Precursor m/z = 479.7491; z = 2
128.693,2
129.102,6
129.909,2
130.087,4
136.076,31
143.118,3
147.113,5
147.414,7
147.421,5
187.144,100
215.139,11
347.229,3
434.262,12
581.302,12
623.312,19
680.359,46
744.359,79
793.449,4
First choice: TLYM[Oxidation]SSIK [confident]
Calculated monoisotopic mass: 957.4841 Da
Matched intensity: 89%
Bond coverage: 5 of 7
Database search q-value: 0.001
Neutral mass: 957.484 Da
What each peak is: 187.144 a2, 744.359 y6, 680.359 y6-CH4SO, 136.076 imm(Y), 434.262 y4, 581.302 y5, 215.139 b2, 129.102 y1-H2O, 147.113 y1, 793.449 y7-CH4SO, 130.087 y1-NH3, 347.229 y3

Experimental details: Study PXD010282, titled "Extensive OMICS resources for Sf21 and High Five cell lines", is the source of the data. Organisms in this study: Spodoptera frugiperda and Trichoplusia ni. The sample: strain: High Five; material: cells; extract: tryptic peptides, high pH reversed-phase prefractionated; method: MaxQuant Andromeda peak list, HCD FTMS. Cleaved with trypsin. Where isotope peaks gave a fragment's charge, it was converted to its singly charged m/z.